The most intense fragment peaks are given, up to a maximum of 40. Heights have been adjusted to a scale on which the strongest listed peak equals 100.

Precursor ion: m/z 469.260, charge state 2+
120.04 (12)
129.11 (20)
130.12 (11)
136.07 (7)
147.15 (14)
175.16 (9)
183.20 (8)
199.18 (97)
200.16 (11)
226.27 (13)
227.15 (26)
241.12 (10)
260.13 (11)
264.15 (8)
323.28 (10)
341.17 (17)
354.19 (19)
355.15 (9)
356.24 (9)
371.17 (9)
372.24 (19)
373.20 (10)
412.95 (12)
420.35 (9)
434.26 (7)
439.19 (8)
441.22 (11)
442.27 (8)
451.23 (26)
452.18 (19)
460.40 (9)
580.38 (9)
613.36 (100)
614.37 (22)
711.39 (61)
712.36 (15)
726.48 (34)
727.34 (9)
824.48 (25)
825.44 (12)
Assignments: -
Interpretation: no peptide assigned
Neutral mass: 936.505 Da

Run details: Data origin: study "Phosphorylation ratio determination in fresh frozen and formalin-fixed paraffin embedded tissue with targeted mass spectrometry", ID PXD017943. Taxon: Homo sapiens. The instrument in this experiment was Orbitrap Fusion Lumos. Fragment masses are of low resolution, good to about 0.5 m/z.